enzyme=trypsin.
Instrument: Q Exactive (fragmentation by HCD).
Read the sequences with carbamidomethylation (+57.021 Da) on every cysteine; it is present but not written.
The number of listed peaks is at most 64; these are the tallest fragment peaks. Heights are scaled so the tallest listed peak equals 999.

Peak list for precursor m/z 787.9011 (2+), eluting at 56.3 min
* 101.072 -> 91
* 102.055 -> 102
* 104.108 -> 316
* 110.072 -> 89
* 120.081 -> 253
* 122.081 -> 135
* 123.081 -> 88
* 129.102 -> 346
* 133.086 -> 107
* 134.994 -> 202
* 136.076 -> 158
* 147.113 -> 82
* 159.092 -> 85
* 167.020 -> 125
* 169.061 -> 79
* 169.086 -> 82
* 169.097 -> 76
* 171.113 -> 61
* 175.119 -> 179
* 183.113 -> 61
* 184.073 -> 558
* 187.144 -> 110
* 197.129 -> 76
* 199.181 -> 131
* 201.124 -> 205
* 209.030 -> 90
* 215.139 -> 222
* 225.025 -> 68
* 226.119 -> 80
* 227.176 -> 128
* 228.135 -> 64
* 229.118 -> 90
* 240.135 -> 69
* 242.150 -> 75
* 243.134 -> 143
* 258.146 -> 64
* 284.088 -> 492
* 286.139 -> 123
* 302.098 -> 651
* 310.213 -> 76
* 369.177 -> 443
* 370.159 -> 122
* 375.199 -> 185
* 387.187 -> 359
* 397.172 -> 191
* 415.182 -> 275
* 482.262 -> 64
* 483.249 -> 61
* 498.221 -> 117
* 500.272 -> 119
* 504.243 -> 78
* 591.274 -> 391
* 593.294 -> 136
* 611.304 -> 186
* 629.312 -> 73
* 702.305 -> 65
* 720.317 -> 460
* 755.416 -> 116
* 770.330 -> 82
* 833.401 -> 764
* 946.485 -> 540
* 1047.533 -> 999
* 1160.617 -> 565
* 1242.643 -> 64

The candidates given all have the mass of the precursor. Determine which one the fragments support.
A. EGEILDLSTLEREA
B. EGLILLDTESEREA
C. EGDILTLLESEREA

Answer: C

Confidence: 0.99
Peak assignments: a1 102.055; b2-H2O 169.061; internal LT-CO 187.144; internal LT-H2O 197.129; internal IL-CO 199.181; internal DI-CO 201.124; internal LT 215.139; internal IL 227.176; internal DI 229.118; internal LE 243.134; b3-H2O 284.088; internal GDI 286.139; b3 302.098; y3 375.199; a4 387.187; b4-H2O 397.172; b4 415.182; y4 504.243; y5 591.274; b6-H2O 611.304; b6 629.312; y6-H2O 702.305; y6 720.317; y7 833.401; y8 946.485; y9 1047.533; y10 1160.617